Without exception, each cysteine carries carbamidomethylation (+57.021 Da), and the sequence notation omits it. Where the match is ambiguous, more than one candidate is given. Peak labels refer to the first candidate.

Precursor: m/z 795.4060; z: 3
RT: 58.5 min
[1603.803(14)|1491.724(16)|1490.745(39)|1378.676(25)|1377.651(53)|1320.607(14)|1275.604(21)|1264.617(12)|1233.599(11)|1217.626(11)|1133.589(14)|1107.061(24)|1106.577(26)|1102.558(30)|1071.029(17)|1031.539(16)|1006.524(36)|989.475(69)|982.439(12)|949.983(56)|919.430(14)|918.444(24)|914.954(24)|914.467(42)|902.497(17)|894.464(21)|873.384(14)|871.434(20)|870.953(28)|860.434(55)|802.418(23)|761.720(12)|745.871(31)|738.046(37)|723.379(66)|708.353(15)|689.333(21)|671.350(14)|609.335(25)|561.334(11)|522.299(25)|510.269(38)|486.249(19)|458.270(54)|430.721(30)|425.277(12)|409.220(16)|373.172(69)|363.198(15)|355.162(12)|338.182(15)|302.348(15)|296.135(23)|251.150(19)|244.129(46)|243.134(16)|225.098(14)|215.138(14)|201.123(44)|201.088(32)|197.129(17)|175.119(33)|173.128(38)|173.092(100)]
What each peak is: 175.119 (y1); 363.198 (y3); 510.269 (y4); 609.335 (y5); 723.379 (y6); 860.434 (y7); 430.721 (y7++); 989.475 (y8); 1102.558 (y9); 1233.599 (y10); 1377.651 (y12); 689.333 (y12++); 1490.745 (y13); 745.871 (y13++); 1603.803 (y14); 802.418 (y14++); 870.953 (y15++); 914.467 (y16++); 949.983 (y17++); 1006.524 (y18++); 1071.029 (y19++); 1106.577 (y20++); 738.046 (y20+++); 761.720 (y21+++); 173.092 (b2); 244.129 (b3); 373.172 (b4); 486.249 (b5); 894.464 (b9); 355.162 (b4-H2O); 1133.589 (b12-H2O); 1264.617 (b13-H2O); 201.088 (internal AE); 215.138 (internal EI-CO); 225.098 (internal SH); 243.134 (internal EI); 251.150 (internal HL); 296.135 (internal ASH); 338.182 (internal SHL); 409.220 (internal IASH)
Ranked matches:
1. TAAEIASHLLGSMIEHNVFSTR	confident
PTMs: none
Chemical formula: C103H166N30O33S
Mass error: +0.3 ppm
Share of listed intensity explained: 71%
Observed mass: 2383.196 Da
Stretches of unproven order: G11-S12, S20-T21

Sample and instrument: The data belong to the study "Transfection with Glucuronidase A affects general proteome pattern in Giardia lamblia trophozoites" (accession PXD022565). Sample source (organism): Giardia duodenalis assemblage B. Experimental condition: strain: WBC6; material: trophozoites; genotype: wild type (untransfected); medium: modified TYI-S-33. Proteolysis: trypsin. Spectra were recorded on Q Exactive HF using HCD fragmentation.